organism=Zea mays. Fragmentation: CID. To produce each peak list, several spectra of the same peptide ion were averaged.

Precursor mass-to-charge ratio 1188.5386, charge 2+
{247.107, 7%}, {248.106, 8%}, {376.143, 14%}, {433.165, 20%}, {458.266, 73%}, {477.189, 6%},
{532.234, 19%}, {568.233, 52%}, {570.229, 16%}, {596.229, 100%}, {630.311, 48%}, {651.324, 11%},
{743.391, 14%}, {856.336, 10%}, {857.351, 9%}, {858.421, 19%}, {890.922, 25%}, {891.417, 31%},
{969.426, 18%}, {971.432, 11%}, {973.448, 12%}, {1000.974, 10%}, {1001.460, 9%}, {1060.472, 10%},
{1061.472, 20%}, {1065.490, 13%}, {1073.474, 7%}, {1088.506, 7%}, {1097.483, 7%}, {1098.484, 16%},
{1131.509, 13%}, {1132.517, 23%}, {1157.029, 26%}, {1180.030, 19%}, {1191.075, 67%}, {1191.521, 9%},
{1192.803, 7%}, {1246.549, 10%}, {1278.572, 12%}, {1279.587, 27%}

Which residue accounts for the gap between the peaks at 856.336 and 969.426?
Difference 113.090, in line with leucine or isoleucine (L/I) (residue mass 113.084).

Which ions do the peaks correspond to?
- 458.266: y4
- 630.311: y6
- 743.391: y7
- 858.421: y8
- 973.448: y9
- 1060.472: y10
- 1131.509: y11
- 1278.572: y12
- 890.922: y16^2
- 1065.490: y19^2
- 247.107: b2
- 376.143: b3
- 433.165: b4
- 596.229: b5
- 856.336: b7
- 969.426: b8
- 1098.484: b9
- 532.234: b5-64
- 568.233: a5
- 1180.030: precursor-17^2
- 857.351: b7 isotope
- 891.417: y16^2 isotope

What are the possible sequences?
M(ox)VEGYPYLQ(deam)FASDDIGDPSVR
Confidence in the match: high

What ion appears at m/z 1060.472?
m/z: 1060.472 | Ion: y10 | Description: the last 10 residues (SDDIGDPSVR), charge 1+

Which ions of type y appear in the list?
y4, y6, y7, y8, y9, y10, y11, y12, y16 and y19.

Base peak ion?
What appears at m/z 596.229 is b5, namely the first 5 residues (MVEGY), charge 1+.

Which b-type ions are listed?
b2, b3, b4, b5, b7, b8 and b9.